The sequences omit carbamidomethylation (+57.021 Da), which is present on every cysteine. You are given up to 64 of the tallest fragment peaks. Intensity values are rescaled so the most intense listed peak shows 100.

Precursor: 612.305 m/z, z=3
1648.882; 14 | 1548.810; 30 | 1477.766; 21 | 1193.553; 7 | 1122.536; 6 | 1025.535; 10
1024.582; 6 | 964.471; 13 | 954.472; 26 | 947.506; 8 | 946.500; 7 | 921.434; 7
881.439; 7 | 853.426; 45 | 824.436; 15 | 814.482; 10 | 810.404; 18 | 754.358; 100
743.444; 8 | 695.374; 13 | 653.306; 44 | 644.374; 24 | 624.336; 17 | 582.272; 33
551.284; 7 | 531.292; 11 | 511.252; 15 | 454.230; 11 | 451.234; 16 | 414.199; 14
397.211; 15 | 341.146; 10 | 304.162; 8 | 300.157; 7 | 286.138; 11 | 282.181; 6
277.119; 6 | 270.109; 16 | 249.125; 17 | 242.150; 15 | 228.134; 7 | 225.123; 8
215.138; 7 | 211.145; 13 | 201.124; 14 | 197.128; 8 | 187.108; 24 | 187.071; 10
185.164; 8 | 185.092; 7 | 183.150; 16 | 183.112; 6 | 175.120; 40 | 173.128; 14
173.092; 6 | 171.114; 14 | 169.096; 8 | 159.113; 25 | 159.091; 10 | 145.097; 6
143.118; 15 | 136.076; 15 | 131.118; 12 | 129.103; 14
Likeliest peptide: LQGDPLADATVTAMFER
Assignment confidence: very high, 99%
Next best: none in contention
PTMs: none
Elemental formula: C79H127N21O27S
Calculated mass: 1833.8931 Da
Protein's organism: Streptomyces rimosus
Order not fixed by the main ion series: L1-Q2, G3-D4
Fragment ions:
754.358 y6+
853.426 y7+
653.306 y5+
175.120 y1+
582.272 y4+
954.472 y8+
810.404 b8+
624.336 b6+
249.125 int. FE-CO
183.150 int. PL-CO
451.234 y3+
270.109 int. GDP
242.150 b2+
397.211 int. DPLA
511.252 b5+
173.128 int. TV-CO
414.199 b4+
201.124 int. TV
964.471 b10-H2O+
211.145 int. PL
695.374 b7+
187.071 int. AD
225.123 b2-NH3+
304.162 y2+
300.157 int. LAD
881.439 b9+
173.092 int. AT
282.181 int. PLA
1122.536 y10-H2O+
277.119 int. FE
183.112 int. TV-H2O
145.097 int. AT-CO

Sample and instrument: organism=Streptomyces rimosus subsp. rimosus. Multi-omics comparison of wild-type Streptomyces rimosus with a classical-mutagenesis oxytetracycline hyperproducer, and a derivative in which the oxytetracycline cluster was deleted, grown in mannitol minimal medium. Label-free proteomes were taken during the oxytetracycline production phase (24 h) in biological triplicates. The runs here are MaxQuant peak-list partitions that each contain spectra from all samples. The sample: material: cells. The protease used was trypsin. Data were collected on Q Exactive HF. The software merged each recognised isotope cluster into one peak at charge 1.